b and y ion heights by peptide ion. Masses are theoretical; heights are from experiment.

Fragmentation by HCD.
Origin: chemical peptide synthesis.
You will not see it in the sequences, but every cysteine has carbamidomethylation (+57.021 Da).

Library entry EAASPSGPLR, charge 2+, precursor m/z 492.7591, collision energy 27
175.119 | 4% "y1"
201.087 | 20% "b2"
265.158 | 1% "y5(2+)"
272.124 | 13% "b3"
288.203 | 1% "y2"
313.685 | 92% "y6(2+)"
357.201 | 22% "y7(2+)"
359.156 | 9% "b4"
385.256 | 5% "y3"
392.719 | 1% "y8(2+)"
428.238 | 1% "y9(2+)"
442.277 | 12% "y4"
456.209 | 1% "b5"
529.309 | 13% "y5"
543.241 | 1% "b6"
600.262 | 1% "b7"
626.362 | 100% "y6"
713.394 | 20% "y7"
784.431 | 19% "y8"
855.468 | 1% "y9"

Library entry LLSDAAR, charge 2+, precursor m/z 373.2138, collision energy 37
175.119 | 62% "y1"
227.175 | 6% "b2"
246.156 | 7% "y2"
317.193 | 100% "y3"
432.220 | 12% "y4"
519.252 | 93% "y5"
632.336 | 28% "y6"

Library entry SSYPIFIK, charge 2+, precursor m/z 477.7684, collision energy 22
147.113 | 4% "y1"
175.071 | 21% "b2"
260.197 | 2% "y2"
309.205 | 7% "y5(2+)"
338.135 | 4% "b3"
390.736 | 44% "y6(2+)"
407.265 | 4% "y3"
434.252 | 1% "y7(2+)"
435.187 | 1% "b4"
520.349 | 3% "y4"
548.271 | 1% "b5"
617.402 | 100% "y5"
695.340 | 1% "b6"
780.465 | 45% "y6"
808.424 | 1% "b7"
867.497 | 5% "y7"

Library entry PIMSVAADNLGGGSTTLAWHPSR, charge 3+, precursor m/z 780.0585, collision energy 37
175.119 | 41% "y1"
211.144 | 76% "b2"
262.151 | 10% "y2"
342.185 | 16% "b3"
359.204 | 100% "y3"
429.217 | 19% "b4"
496.263 | 39% "y4"
599.322 | 10% "b6"
682.342 | 36% "y5"
753.379 | 53% "y6"
785.386 | 13% "b8"
866.463 | 14% "y7"
899.429 | 14% "b9"
967.511 | 15% "y8"
1068.558 | 13% "y9"
1269.633 | 30% "y12"
1270.610 | 10% "b14"
1326.655 | 51% "y13"

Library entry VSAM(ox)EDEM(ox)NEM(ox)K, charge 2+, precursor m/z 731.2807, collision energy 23
147.113 | 11% "y1"
187.108 | 10% "b2"
258.145 | 5% "b3"
294.148 | 14% "y2"
405.180 | 22% "b4"
423.191 | 8% "y3"
534.223 | 12% "b5"
537.234 | 12% "y4"
602.712 | 35% "y9(2+)"
638.231 | 100% "y10(2+)"
649.250 | 7% "b6"
681.747 | 49% "y11(2+)"
684.269 | 12% "y5"
778.292 | 8% "b7"
813.312 | 14% "y6"
925.328 | 5% "b8"
928.339 | 30% "y7"
1039.371 | 12% "b9"
1057.381 | 38% "y8"
1168.413 | 9% "b10"
1204.417 | 18% "y9"
1275.454 | 12% "y10"
1315.449 | 8% "b11"